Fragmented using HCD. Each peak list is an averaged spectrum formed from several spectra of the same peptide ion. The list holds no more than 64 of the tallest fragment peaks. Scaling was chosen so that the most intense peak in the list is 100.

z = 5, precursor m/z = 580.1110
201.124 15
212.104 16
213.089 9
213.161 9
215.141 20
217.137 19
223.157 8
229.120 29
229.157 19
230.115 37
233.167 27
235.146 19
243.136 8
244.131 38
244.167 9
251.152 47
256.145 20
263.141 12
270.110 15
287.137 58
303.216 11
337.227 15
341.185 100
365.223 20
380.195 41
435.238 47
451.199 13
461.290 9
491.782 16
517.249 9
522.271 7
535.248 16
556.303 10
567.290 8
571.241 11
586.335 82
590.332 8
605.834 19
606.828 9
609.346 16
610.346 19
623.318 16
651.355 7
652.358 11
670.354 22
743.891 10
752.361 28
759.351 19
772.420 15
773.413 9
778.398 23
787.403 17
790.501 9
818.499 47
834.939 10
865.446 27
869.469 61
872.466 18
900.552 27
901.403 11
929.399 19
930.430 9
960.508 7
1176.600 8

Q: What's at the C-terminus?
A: Residue: arginine (R).

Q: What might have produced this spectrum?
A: LHEPLQVAHWQFSIVELPWPGEKR
Reliability: very high

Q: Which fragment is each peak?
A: y(2)+ = 303.216, y(5)+ = 586.335, y(6)+ = 772.420, y(7)+ = 869.469, y(7)++ = 435.238, y(8)++ = 491.782, y(9)++ = 556.303, y(10)++ = 605.834, b(2)+ = 251.152, b(3)+ = 380.195, b(5)+ = 590.332, b(11)++ = 670.354, b(12)++ = 743.891, b(13)++ = 787.403, b(22)+++ = 865.446, b(13)-H2O++ = 778.398, b(14)-H2O++ = 834.939, a(2)+ = 223.157, y(6)+ iso1 = 773.413

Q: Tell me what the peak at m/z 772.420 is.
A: The peak at m/z 772.420 is the ion y(6)+, which here means the last 6 residues (WPGEKR), charge 1+.

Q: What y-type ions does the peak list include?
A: y2, y5, y6, y7, y8, y9 and y10.